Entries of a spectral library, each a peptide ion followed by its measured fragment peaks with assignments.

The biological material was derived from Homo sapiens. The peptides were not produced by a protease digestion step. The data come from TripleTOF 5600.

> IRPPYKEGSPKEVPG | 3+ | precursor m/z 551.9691
(129.102 105)
(129.110 113) = Imm-R
(169.091 93)
(173.092 572) = y(2)
(226.148 53)
(226.153 110)
(226.160 70)
(253.166 381) = b(2)-NH3
(253.176 154)
(270.182 105)
(270.191 144) = b(2)
(270.197 185)
(337.184 50)
(345.211 49)
(389.219 61) = PYK internal
(454.258 89)
(486.275 61) = PPYK internal
(598.326 76)
(598.339 63)
(599.363 125) = a(5)
(599.381 153)
(626.359 47) = y(6)
(627.348 117)
(627.357 181) = b(5)
(627.373 117)
(627.390 58)
(644.376 50)
(682.884 139) = b(12)-H2O++
(691.870 101) = b(12)++
(727.350 114)
(727.358 84)
(727.421 61)
(741.410 433) = b(13)++
(741.440 84)
(755.440 57)
(755.461 139) = b(6)
(759.375 57)
(884.489 68)
(884.507 133) = b(7)
(884.520 48)
(907.522 56)
(971.529 60)
(1102.537 89)
(1212.618 75)
(1212.633 75)
(1212.643 65)
(1253.723 100) = b(11)
(1253.756 119)
(1364.688 56)
(1364.706 124)
(1364.736 157) = b(12)-H2O
(1364.782 78)
(1382.733 96) = b(12)
(1463.796 64) = b(13)-H2O
(1481.766 163)
(1481.783 348) = b(13)
(1635.867 69)
(1652.839 79)
(1652.862 72)
(1652.887 96)
(1653.833 104)
(1653.925 999)
(1653.954 567)
(1653.986 196)
Estimated probability: 98%